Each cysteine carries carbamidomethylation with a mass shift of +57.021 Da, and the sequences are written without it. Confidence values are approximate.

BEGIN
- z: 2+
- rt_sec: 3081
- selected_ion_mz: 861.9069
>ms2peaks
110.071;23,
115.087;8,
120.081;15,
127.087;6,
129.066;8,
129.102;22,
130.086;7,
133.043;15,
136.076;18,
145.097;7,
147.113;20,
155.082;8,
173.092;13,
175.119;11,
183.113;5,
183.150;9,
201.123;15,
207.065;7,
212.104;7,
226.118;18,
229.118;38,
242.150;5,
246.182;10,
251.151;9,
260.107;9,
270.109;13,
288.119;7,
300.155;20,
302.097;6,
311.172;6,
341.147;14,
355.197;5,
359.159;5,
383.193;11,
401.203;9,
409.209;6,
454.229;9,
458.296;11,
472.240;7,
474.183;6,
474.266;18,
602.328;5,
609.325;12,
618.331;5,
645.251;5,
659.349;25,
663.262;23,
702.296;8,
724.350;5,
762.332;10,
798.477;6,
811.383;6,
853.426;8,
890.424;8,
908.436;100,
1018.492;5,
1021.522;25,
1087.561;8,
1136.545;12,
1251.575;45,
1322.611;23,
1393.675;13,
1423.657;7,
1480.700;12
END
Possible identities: {"LDATAN[Deamidated]DIPSDTFDVK": 0.99}
Modified residues: deamidation on N6
Calculated mass: 1721.7996 Da
Precursor mass error: -0.2 ppm
Intensity explained: 61%
Cleavages seen: 12 of 15
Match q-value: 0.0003
Stretches of unproven order: L1-D2, T12-D14
Ions assigned:
* 147.113 = y1 +K
* 246.182 = y2 +V
* 609.325 = y5 +TFD
* 724.350 = y6 +D
* 811.383 = y7 +S
* 908.436 = y8 +P
* 1021.522 = y9 +I
* 1136.545 = y10 +D
* 1251.575 = y11 +N[Deamidated]
* 1322.611 = y12 +A
* 1423.657 = y13 +T
* 229.118 = b2 +LD
* 300.155 = b3 +A
* 401.203 = b4 +T
* 472.240 = b5 +A
* 702.296 = b7 +N[Deamidated]D
* 129.102 = y1-H2O
* 130.086 = y1-NH3
* 890.424 = y8-H2O
* 383.193 = b4-H2O
* 454.229 = b5-H2O
* 201.123 = a2
* 145.097 = AT-CO internal
* 155.082 = AT-H2O internal
* 173.092 = AT internal
* 270.109 = DAT-H2O internal
* 288.119 = DAT internal
* 302.097 = AN[Deamidated]D internal
* 359.159 = DATA internal
* 663.262 = PSDTFD internal
* 120.081 = imm(F)

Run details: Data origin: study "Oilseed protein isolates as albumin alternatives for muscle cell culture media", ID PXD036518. Recorded for this sample: organism: Brassica napus; material: rapeseed protein isolate; extract: alkaline extraction, acid precipitation, soluble at pH 7.2, ultrafiltration 3 kDa. The enzyme used for digestion was trypsin. Fragmentation was carried out by HCD, with Orbitrap Exploris 480 as the instrument.